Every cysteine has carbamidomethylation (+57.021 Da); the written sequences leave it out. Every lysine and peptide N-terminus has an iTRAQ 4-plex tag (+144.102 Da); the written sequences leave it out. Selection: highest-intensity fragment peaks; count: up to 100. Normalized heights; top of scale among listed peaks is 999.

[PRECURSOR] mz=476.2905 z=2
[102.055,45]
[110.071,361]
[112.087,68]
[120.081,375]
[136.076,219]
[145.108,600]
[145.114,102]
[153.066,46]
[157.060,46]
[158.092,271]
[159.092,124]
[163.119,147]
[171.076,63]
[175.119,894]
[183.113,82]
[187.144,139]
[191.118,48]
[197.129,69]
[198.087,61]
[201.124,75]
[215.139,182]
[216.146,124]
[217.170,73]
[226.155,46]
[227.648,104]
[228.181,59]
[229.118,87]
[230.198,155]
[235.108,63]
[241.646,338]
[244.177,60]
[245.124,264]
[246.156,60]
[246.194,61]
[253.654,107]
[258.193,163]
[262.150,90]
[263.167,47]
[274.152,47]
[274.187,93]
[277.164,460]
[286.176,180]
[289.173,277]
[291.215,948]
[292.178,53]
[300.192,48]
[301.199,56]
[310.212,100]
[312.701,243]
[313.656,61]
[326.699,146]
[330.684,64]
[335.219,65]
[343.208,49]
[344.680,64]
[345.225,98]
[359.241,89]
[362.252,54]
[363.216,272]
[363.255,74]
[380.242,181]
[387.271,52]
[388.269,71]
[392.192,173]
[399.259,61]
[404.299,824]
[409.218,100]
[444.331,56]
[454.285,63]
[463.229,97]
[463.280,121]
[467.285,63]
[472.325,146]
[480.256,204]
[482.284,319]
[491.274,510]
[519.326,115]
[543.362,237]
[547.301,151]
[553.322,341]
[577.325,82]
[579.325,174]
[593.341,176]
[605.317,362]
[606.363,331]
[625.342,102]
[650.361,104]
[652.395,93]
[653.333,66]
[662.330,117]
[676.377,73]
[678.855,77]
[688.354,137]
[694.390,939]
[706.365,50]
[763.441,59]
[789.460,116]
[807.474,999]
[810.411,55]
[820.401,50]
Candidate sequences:
* LTLAFSR | 85%
* ITLAFSR | 10%
Mods: only the fixed ones; Intensity explained: 31%; Cleavages seen: 6 of 6
Ion assignments, assuming the first: y6 694.390; y1 175.119; cleaved tag 145.108; imm(F) 120.081; y1-NH3 158.092; y2-NH3 245.124; b4 543.362; y4 480.256; TLA internal 286.176; y5 593.341; y3-NH3 392.192; b1 258.193; a1 230.198; b3 472.325; y3 409.218; y4-NH3 463.229; y2 262.150; b2 359.241; y6-H2O 676.377; imm(R-NH3) 112.087; p-H2O^2 467.285; a3 444.331

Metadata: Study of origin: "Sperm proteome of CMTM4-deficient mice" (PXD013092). Biological source: Mus musculus. Conditions of this sample: material: sperm; itraq mix: Cmtm4 knockout and wild type. Protein cleavage by trypsin. Instrument for these spectra: Q Exactive.